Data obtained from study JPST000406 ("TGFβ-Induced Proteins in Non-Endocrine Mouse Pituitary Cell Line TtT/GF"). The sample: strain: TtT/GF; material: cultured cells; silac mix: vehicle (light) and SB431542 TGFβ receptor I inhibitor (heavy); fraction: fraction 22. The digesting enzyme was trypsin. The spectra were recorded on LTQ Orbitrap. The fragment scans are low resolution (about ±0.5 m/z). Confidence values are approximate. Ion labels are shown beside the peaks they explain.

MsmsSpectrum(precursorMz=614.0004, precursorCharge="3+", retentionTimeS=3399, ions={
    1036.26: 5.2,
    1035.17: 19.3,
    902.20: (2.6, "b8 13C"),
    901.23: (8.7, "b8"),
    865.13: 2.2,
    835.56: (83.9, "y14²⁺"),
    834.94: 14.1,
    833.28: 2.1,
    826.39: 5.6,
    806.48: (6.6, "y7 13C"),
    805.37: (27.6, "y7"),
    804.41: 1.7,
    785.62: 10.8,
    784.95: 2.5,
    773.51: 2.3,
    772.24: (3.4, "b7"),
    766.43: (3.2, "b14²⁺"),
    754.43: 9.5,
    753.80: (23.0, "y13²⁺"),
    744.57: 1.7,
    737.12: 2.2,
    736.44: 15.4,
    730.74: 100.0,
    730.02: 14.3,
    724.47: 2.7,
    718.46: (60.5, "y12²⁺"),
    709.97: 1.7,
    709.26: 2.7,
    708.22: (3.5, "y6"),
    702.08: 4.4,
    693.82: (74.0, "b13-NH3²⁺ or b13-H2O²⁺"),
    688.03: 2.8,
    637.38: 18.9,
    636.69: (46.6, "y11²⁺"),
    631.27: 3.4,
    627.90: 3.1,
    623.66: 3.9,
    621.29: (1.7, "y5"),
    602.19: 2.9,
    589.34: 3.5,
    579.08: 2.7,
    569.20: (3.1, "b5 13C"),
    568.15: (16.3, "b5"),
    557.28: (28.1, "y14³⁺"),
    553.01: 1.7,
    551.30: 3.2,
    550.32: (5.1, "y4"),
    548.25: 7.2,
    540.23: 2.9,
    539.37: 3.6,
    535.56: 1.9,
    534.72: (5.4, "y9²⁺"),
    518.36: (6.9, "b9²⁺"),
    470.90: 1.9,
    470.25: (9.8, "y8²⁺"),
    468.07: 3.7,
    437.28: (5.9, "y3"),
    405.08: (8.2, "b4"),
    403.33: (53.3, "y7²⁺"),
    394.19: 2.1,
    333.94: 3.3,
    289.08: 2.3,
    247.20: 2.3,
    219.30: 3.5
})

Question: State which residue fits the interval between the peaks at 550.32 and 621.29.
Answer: The separation is 70.97, consistent with alanine (A) at residue mass 71.04.

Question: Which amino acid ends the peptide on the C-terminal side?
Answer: Arginine, symbol R.

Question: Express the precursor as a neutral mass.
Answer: The expression (m/z − 1.00728) × 3 evaluates to 1838.979 Da.

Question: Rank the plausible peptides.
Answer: GIYAYGFEK(+6.02)PSAIQQR(+6.02), probability 99%

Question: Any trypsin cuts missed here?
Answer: No.

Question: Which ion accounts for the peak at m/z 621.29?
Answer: The identity of the m/z 621.29 peak is y5: the last 5 residues (AIQQR), charge 1+.